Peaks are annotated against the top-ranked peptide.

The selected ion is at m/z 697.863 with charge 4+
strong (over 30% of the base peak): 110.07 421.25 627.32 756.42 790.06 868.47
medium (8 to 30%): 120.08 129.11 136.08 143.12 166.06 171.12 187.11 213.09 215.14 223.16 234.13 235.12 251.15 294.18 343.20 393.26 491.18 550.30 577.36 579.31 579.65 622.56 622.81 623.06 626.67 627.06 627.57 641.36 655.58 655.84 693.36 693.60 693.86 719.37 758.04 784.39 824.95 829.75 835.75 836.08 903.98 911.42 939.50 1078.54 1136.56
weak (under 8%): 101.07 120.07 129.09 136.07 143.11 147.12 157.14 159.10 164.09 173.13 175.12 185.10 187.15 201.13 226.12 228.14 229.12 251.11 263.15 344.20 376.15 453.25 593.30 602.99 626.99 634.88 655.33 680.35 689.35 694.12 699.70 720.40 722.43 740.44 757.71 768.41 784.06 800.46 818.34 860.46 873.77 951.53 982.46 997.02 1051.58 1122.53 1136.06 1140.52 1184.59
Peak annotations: 790.06 (y_21^3) | 627.32 (y_22^4 13C) | 421.25 (b_4) | 756.42 (y_13^2) | 868.47 (y_15^2) | 577.36 (y_10^2) | 627.57 (y_22^4 13C2) | 393.26 (a_4) | 627.06 (y_22^4) | 836.08 (y_22^3 13C) | 824.95 (y_14^2) | 550.30 (y_14^3) | 626.67 (y_17^3) | 579.65 (y_15^3 13C) | 939.50 (y_17^2) | 903.98 (y_16^2) | 579.31 (y_15^3) | 719.37 (y_19^3) | 911.42 (b_8) | 655.84 (y_23^4 13C2) | 491.18 (PDYD internal) | 758.04 (y_20^3 13C) | 835.75 (y_22^3) | 693.86 (precursor-NH3^4 13C) | 1136.56 (y_20^2 13C) | 693.36 (precursor-H2O^4) | 343.20 (y_3) | 1078.54 (y_19^2) | 693.60 (precursor-NH3^4) | 655.58 (y_23^4 13C) | 1184.59 (y_21^2) | 757.71 (y_20^3) | 997.02 (y_18^2) | 634.88 (y_11^2) | 982.46 (b_9) | 1136.06 (y_20^2) | 655.33 (y_23^4) | 376.15 (PDY internal) | 1122.53 (b_11-H2O) | 602.99 (y_16^3) | 1140.52 (b_11)
ID: AVIHPDYDAASHDQDIMLLRLARPA
Confidence in the match: confident, 99%
Modified residues: none
Monoisotopic mass: 2787.4126 Da
Matched intensity: 53%
Bonds covered: 14 of 24
Protein match: Kallikrein-6 (KLK6, Q92876)
Organism: Homo sapiens
Measured neutral mass: 2787.423 Da

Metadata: The sample was obtained from Homo sapiens. The technique used to fragment the peptides was HCD.